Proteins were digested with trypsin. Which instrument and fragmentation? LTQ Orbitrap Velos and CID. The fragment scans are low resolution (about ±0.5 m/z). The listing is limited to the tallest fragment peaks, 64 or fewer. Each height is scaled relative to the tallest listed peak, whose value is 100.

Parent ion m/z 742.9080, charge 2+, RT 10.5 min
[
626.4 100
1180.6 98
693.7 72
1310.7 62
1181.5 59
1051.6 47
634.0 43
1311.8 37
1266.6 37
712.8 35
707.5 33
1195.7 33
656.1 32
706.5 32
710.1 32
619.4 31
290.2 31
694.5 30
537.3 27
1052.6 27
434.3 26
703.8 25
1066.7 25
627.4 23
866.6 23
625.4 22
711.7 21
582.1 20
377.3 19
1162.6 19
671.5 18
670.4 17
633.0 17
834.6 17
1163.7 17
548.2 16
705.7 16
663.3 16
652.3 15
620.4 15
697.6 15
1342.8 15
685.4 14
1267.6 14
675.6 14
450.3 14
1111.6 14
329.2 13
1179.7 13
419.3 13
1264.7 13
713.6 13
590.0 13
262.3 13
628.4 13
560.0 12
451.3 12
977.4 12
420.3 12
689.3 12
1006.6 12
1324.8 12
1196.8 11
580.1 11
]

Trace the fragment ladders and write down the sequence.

Taking the precursor at m/z 742.9080 with its charge of 2+, we get a neutral mass of 1483.801 Da.

For the y series, read from the C-terminus and start from water plus a proton (19.018):
y2 290.2: +271.2 = perhaps D + R (order unknown)
y3 419.3: +129.1 = E
y4 548.2: +128.9 = E
y5 619.4: +71.2 = A
y6 1051.6: +432.2 = K(+304.21)
How far from the last y ion to MH+? 433.2 = E with the terminal +304.21

From the N-terminus, the b series, with one proton (1.007) as its origin:
b1 434.3: +433.3 = E with the terminal +304.21
b2 866.6: +432.3 = K(+304.21)
b4 1066.7: +200.1 = perhaps A + E, or L/I + S, or T + V (order unknown)
b5 1195.7: +129.0 = E
b6 1310.7: +115.0 = D
Step from the final b ion to the whole peptide (MH+ - H2O): 156.1 = R

Calculated mass 1483.809 Da; matched peptide (+304.21)-EK(+304.21)AEEDR.

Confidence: very strong
Fragment matches: 290.2 (y2), 419.3 (y3), 434.3 (b1), 548.2 (y4), 619.4 (y5), 620.4 (y5 M+1), 656.1 (b6^2), 866.6 (b2), 1051.6 (y6), 1052.6 (y6 M+1), 1066.7 (b4), 1195.7 (b5), 1196.8 (b5 M+1), 1310.7 (b6), 1311.8 (b6 M+1)